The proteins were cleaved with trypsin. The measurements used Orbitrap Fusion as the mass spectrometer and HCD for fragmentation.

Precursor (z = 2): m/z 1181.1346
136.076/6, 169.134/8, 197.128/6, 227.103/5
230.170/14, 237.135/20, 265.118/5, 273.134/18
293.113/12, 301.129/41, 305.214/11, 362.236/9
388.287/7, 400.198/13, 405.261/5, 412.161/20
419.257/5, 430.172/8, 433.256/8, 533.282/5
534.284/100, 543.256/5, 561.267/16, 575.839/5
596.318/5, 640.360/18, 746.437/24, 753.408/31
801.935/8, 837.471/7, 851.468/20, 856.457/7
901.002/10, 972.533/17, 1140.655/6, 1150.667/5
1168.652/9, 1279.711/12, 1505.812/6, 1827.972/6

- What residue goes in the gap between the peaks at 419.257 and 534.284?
  The interval measures 115.027 and matches aspartate (D), residue mass 115.027.

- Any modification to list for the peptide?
  The answer is yes: a TMTpro tag on the N-terminus and a TMTpro tag on K6.

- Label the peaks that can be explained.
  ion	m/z
y4	561.27
y7 +PVV	856.46
y13	1827.97
b1 +[TMTpro]-G	362.24
b2 +G	419.26
b3 +D	534.28
b6 +PSK[TMTpro]	1150.67
b7 +E	1279.71
b9 +PE	1505.81
b9(2+)	753.41
b10(2+) +P	801.94
b11(2+) +V	851.47
b12(2+) +V	901.00
y4-18	543.26
int(PV-28)	169.13
int(PV)	197.13
int(EP)	227.10
int(VH)	237.14
int(YE-28)	265.12
int(HY-28)	273.13
int(YE)	293.11
int(HY)	301.13
int(VHY)	400.20
int(HYE-18)	412.16
int(HYE)	430.17
int(PVVH)	433.26
int(PVVHY)	596.32
int(PSK[TMTpro]E)	746.44
int(PSK[TMTpro]EPE)	972.53
imm. Y	136.08
whole tag	305.21

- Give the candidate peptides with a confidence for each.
  1) [TMTpro]-GGDPSK[TMTpro]EPEPVVHYEI, 99%

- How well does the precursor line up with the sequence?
  Using the theoretical m/z of 1181.1327, one obtains an error of +1.6 ppm.

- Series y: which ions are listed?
  y4, y7 and y13.